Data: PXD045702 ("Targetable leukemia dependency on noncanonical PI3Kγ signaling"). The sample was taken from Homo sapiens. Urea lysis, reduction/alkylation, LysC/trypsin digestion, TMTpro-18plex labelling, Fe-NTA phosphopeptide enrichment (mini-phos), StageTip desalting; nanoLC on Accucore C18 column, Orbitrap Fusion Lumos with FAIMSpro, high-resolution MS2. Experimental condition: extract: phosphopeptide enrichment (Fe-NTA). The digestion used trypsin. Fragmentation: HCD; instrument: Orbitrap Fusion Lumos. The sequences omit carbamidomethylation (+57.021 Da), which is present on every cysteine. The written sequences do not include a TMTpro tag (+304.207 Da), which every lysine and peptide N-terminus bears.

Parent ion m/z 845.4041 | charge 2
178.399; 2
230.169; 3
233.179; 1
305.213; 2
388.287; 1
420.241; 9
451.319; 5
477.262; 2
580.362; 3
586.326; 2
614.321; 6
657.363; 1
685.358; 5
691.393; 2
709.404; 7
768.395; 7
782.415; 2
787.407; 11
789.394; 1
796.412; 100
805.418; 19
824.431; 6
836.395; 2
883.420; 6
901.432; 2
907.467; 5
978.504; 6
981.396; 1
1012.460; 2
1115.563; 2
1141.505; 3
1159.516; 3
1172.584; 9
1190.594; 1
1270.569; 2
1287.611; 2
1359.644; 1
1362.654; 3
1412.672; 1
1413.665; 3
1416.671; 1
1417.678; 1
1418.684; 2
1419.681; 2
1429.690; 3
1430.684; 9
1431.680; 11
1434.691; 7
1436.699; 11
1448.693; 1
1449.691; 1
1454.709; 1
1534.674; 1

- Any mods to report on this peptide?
  Yes - phosphorylation on T5.

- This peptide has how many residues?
  It has 9 residues.

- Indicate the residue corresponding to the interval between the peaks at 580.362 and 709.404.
  The separation is 129.042, consistent with glutamate (E) at residue mass 129.043.

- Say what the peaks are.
  451.319 y1, 580.362 y2, 709.404 y3, 824.431 y4, 1270.569 y8, 420.241 b1, 477.262 b2, 614.321 b3, 685.358 b4, 981.396 b6, 691.393 y3-H2O, 907.467 y5-H3PO4, 978.504 y6-H3PO4, 1115.563 y7-H3PO4, 1172.584 y8-H3PO4, 768.395 b5-H3PO4, 883.420 b6-H3PO4, 1012.460 b7-H3PO4, 1141.505 b8-H3PO4, 586.326 a3, 657.363 a4, 796.412 precursor-H3PO4^2, 836.395 precursor-H2O^2, 305.213 tag ion

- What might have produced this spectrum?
  DGHAT[Phospho]DEEK
Confidence: confident